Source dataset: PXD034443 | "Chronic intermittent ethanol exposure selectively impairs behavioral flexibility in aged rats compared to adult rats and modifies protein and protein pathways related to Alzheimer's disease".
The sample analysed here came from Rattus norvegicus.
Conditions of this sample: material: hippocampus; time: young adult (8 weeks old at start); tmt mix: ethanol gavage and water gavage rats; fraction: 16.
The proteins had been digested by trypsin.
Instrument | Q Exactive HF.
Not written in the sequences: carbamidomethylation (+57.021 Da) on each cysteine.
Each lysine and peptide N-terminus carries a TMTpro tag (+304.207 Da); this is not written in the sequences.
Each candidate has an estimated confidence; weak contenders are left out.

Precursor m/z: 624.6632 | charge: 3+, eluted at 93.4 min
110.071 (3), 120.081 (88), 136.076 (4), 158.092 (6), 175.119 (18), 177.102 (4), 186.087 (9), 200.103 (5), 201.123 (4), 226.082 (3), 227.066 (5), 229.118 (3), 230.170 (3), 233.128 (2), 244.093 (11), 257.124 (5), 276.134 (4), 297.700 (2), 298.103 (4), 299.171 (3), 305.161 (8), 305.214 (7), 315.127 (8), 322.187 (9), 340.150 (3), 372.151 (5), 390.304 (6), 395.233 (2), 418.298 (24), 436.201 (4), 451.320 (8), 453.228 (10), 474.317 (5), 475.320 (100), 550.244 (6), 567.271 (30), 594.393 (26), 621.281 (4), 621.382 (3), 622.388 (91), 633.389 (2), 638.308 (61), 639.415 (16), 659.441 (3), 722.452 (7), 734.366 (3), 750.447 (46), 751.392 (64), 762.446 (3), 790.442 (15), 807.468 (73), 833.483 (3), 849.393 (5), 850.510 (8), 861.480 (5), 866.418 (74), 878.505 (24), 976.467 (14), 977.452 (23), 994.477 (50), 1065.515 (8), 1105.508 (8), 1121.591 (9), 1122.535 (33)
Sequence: LGFQGAQDLANMFR (prob. 99%)
Modifications: only the fixed ones | Calculated mass: 1870.9684 Da | Mass error: -0.4 ppm | Share of listed intensity explained: 92% | Bonds covered: 13 of 13 | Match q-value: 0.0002 | Neutral mass: 1870.968 Da
What each peak is:
mz,ion
120.081,imm(F)
158.092,y1-NH3
175.119,y1
186.087,QG internal
200.103,AQ internal
201.123,DL-CO internal
229.118,DL internal
244.093,QD internal
257.124,QGA internal
276.134,FQ internal
299.171,LAN internal
305.161,y2-NH3
305.214,whole tag
322.187,y2
372.151,GAQD internal
390.304,a1
418.298,b1
436.201,y3-NH3
453.228,y3
475.320,b2
550.244,y4-NH3
567.271,y4
594.393,a3
621.281,y5-NH3
622.388,b3
638.308,y5
722.452,a4
734.366,y6-NH3
750.447,b4
751.392,y6
790.442,b5-NH3
807.468,b5
849.393,y7-NH3
850.510,a6
861.480,b6-NH3
866.418,y7
878.505,b6
976.467,y8-H2O
977.452,y8-NH3
994.477,y8
1065.515,y9
1105.508,y10-NH3
1121.591,b8
1122.535,y10